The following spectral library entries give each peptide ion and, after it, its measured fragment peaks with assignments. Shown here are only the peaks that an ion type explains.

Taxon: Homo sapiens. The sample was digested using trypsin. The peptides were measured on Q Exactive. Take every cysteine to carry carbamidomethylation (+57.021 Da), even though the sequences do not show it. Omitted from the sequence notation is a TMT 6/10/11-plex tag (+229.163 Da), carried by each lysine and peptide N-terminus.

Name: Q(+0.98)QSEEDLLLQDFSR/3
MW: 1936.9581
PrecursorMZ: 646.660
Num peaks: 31
120.080 48 immonium F
158.092 10 y1-NH3
175.118 32 y1
199.070 7 internal SE-H2O
201.122 6 internal DL-CO
217.081 11 internal SE
227.065 7 internal ED-H2O
229.117 9 internal DL
230.169 30 cleaved tag
242.149 7 internal LQ
244.092 9 internal QD
245.076 13 internal ED
245.124 12 y2-NH3
262.150 12 y2
357.176 6 internal LQD
359.211 20 b1
409.218 33 y3
487.270 20 b2
524.246 13 y4
546.307 7 a3
556.292 10 b3-H2O
574.299 21 b3
652.302 27 y5
675.350 12 a4
703.343 35 b4
765.386 33 y6
832.386 16 b5
878.470 11 y7
929.395 8 b6-H2O
947.411 100 b6
1060.495 16 b7
ID confidence: near certain, 98%

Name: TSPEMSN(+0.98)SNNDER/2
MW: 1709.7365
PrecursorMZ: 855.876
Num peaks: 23
112.086 9 immonium R-NH3
158.092 20 y1-NH3
175.119 62 y1
199.107 6 internal PE-CO
227.102 13 internal PE
230.170 100 cleaved tag
286.151 9 y2-H2O
287.135 8 y2-NH3
303.223 17 a1
304.161 95 y2
331.217 37 b1
390.255 17 a2
418.249 34 b2
616.346 17 a4
644.345 33 b4
717.279 12 y6-NH3
734.305 65 y6
775.385 11 b5
834.420 7 a6
849.330 10 y7
862.416 6 b6
977.440 10 b7
1293.498 8 y11
ID confidence: near certain, 99%

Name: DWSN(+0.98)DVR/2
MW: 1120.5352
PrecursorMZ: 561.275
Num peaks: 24
112.087 3 immonium R-NH3
157.108 2 y1-H2O
158.092 13 y1-NH3
159.091 5 immonium W
175.119 42 y1
230.170 13 cleaved tag
231.061 2 internal N(+0.98)D
256.176 1 y2-H2O
257.160 12 y2-NH3
274.187 100 y2
318.093 2 internal SN(+0.98)D
345.196 30 b1
372.188 2 y3-NH3
389.213 12 y3
503.280 7 a2
504.241 3 y4
531.276 9 b2
590.313 3 a3
600.298 2 b3-H2O
618.307 8 b3
733.334 12 b4
777.350 5 y6
820.366 2 a5
848.360 20 b5
ID confidence: near certain, 99%

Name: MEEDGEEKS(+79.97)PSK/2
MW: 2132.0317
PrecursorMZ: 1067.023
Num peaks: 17
230.170 100 cleaved tag
333.214 9 a1
361.210 14 b1
376.274 14 y1
462.257 5 a2
463.307 5 y2
490.253 9 b2
560.360 32 y3
619.295 5 b3
629.381 9 y4-H3PO4
651.373 15 y8-H3PO4++
734.321 29 b4
738.360 11 b9-H3PO4++
920.382 6 b6
1018.033 61 precursor-H3PO4++
1301.745 9 y8-H3PO4
1475.699 9 b9-H3PO4
ID confidence: near certain, 99%